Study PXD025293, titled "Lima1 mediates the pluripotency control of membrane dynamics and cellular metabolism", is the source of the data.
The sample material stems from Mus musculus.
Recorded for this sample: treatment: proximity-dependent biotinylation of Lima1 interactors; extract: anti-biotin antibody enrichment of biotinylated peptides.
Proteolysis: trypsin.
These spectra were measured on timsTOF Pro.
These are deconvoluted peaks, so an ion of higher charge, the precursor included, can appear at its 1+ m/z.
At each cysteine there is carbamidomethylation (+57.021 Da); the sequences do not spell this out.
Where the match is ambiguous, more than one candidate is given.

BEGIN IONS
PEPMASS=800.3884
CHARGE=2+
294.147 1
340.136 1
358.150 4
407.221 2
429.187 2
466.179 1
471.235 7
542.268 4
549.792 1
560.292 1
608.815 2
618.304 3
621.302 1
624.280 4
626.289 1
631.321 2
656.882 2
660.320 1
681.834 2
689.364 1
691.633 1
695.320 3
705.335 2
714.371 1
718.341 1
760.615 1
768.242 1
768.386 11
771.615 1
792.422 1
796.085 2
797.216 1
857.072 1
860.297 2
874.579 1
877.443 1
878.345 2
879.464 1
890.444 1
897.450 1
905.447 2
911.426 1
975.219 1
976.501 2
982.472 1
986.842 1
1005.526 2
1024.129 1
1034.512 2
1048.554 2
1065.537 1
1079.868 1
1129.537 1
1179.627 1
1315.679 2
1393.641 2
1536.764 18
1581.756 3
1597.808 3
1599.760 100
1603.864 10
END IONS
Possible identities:
#1 HGYIFSSLAGCLM(ox)K	very likely
Modified residues: oxidation on M13
Formula: C71H110N18O20S2
Mass error: +2.3 ppm
Bonds covered: 7 of 13
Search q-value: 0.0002
Protein match: Exosome complex component CSL4 (Exosc1, Q9DAA6)
Measured neutral mass: 1598.762 Da
Order not fixed by the main ion series: H1-Y3, S7-L8, G10-L12, M13-K14
Ion assignments: y2 (294.147); y5 (624.280); y6 (695.320); y9 (982.472); y10 (1129.537); b3 (358.150); b4 (471.235); b5 (618.304); b6 (705.335); b8 (905.447); y6-CH4SO (631.321); y10-CH4SO (1065.537); b3-H2O (340.136); precursor-CH4SO^2 (768.386); precursor (1599.760)